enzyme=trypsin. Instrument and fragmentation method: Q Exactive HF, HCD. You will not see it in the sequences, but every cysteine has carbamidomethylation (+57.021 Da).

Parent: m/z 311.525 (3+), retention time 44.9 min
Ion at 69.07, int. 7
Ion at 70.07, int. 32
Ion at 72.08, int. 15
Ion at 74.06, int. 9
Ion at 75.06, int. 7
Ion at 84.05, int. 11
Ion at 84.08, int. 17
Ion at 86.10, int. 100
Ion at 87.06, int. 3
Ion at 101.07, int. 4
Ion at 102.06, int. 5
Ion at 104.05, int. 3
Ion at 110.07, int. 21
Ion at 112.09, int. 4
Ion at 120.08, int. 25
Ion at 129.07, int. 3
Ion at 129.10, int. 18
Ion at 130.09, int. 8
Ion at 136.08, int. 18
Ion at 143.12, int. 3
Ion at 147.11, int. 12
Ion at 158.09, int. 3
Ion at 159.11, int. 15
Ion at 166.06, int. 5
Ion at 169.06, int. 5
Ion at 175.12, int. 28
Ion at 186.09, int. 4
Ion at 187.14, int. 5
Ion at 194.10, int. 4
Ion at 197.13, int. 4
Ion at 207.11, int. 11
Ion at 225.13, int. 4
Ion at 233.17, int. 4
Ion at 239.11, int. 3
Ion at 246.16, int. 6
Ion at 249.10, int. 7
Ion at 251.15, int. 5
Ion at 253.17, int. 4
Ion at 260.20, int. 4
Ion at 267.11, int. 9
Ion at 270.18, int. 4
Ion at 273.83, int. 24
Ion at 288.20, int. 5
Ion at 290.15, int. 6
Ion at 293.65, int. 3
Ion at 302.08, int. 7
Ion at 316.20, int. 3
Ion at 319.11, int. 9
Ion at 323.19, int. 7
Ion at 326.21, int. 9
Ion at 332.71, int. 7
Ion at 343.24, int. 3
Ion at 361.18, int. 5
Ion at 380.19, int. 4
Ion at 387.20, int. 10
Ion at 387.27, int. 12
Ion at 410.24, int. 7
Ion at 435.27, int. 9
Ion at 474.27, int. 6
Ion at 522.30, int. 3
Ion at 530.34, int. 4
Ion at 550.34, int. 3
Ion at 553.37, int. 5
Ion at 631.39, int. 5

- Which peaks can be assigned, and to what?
  y1 +R 175.12, y2 +I 288.20, y3 +V 387.27, y5 +PF 631.39, y5²⁺ 316.20, y7²⁺ +ST 410.24, y7³⁺ 273.83, y1-NH3 158.09, imm(P) 70.07, imm(V) 72.08, imm(T) 74.06, imm(L/I) 86.10, imm(R-NH3) 112.09, imm(F) 120.08

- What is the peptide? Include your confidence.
  LSTPFVIR, probability 0.95